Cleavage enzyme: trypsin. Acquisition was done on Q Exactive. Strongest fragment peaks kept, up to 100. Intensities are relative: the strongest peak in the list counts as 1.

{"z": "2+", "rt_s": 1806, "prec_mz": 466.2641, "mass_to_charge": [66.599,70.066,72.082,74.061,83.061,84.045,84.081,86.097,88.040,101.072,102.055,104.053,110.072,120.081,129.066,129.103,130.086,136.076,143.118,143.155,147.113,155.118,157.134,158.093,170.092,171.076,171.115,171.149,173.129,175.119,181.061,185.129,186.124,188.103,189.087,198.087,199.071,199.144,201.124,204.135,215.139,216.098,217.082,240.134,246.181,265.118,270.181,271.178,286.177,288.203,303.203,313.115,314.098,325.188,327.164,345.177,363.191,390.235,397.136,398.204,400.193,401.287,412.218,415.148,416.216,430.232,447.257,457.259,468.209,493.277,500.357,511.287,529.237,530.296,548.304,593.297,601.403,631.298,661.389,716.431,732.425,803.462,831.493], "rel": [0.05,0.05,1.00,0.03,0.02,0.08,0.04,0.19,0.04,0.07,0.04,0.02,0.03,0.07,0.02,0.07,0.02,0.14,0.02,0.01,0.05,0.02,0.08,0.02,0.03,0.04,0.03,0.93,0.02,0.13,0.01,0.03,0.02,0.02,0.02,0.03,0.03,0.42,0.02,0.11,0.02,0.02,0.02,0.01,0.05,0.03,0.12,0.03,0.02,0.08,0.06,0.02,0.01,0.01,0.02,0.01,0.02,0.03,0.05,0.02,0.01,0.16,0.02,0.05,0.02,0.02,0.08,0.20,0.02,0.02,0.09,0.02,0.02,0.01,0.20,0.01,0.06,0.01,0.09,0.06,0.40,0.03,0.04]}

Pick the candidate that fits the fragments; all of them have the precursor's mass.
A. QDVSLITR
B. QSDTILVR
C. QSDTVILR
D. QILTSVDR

C

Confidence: very high
Peak annotations:
72.082  V immonium
74.061  T immonium
84.045  Q-NH3 immonium
86.097  L/I immonium
88.040  D immonium
101.072  a1
158.093  y1-NH3
175.119  y1
188.103  a2
198.087  b2-H2O
199.071  b2-NH3
216.098  b2
271.178  y2-NH3
288.203  y2
313.115  b3-H2O
314.098  b3-NH3
401.287  y3
415.148  b4-NH3
457.259  parent-H2O++
500.357  y4
601.403  y5
716.431  y6
803.462  y7
Apparently also in the isolation window: VVAITGSVGK (2+), giving y1 147.113, b2 199.144, y2 204.135, b3 270.181, y3 303.203, y4 390.235, y5 447.257, y6 548.304, y7 661.389, y8 732.425, y9 831.493